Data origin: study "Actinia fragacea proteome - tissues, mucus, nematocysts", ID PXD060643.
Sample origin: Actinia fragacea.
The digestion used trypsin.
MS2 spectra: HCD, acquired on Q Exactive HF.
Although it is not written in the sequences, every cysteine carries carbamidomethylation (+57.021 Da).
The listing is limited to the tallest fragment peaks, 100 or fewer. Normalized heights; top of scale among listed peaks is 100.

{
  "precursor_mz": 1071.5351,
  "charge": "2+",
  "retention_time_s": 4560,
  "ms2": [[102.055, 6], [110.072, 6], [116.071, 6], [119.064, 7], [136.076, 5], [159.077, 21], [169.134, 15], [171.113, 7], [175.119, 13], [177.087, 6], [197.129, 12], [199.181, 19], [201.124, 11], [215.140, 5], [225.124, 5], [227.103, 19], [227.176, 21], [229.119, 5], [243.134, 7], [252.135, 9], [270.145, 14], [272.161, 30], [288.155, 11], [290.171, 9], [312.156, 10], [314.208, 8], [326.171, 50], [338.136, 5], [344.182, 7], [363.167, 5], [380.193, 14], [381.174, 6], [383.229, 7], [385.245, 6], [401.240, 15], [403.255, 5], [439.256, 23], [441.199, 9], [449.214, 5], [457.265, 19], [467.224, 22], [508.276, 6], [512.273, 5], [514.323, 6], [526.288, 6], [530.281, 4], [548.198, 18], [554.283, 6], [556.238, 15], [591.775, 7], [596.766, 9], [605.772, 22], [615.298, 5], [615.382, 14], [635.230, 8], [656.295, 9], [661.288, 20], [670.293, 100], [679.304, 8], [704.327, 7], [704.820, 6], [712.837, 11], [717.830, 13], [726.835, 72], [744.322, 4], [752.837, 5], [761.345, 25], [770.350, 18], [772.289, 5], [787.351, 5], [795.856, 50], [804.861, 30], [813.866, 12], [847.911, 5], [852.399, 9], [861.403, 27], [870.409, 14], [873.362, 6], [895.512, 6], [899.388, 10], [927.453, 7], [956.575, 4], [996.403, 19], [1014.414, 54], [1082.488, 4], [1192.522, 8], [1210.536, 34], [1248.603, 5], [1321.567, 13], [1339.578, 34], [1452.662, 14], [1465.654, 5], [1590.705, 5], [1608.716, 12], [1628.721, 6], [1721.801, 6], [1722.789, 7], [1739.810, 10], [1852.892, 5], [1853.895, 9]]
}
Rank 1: ELHSPN(deam)GYDPVELSSLIIGT 98%
Modifications: deamidation on N6
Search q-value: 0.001
Source protein: Uncharacterized protein LOC116292207 (LOC116292207, A0A6P8HHL5)
Protein positions: 660-679
Assigned peaks: 177.087 = y2+ | 290.171 = y3+ | 403.255 = y4+ | 243.134 = b2+ | 380.193 = b3+ | 467.224 = b4+ | 679.304 = b6+ | 899.388 = b8+ | 1014.414 = b9+ | 556.238 = b10++ | 1210.536 = b11+ | 605.772 = b11++ | 1339.578 = b12+ | 670.293 = b12++ | 1452.662 = b13+ | 726.835 = b13++ | 770.350 = b14++ | 813.866 = b15++ | 1739.810 = b16+ | 870.409 = b16++ | 1852.892 = b17+ | 159.077 = y2-H2O+ | 272.161 = y3-H2O+ | 385.245 = y4-H2O+ | 225.124 = b2-H2O+ | 449.214 = b4-H2O+ | 661.288 = b6-H2O+ | 996.403 = b9-H2O+ | 1192.522 = b11-H2O+ | 596.766 = b11-H2O++ | 1321.567 = b12-H2O+ | 717.830 = b13-H2O++ | 761.345 = b14-H2O++ | 1608.716 = b15-H2O+ | 804.861 = b15-H2O++ | 1721.801 = b16-H2O+ | 1722.789 = b16-NH3+ | 861.403 = b16-H2O++ | 102.055 = a1+ | 215.140 = a2+ | 169.134 = internal PV-CO | 171.113 = internal IG | 197.129 = internal PV | 199.181 = internal LI-CO | 201.124 = internal LS | 227.176 = internal LI | 229.119 = internal VE | 270.145 = internal LSS-H2O | 288.155 = internal LSS | 312.156 = internal DPV | 314.208 = internal SLI | 326.171 = internal PVE | 401.240 = internal LSSL | 439.256 = internal PVEL | 441.199 = internal DPVE | 526.288 = internal PVELS | 548.198 = internal PN(deam)GYD | 110.072 = immonium H | 136.076 = immonium Y | 1853.895 = b17+ iso1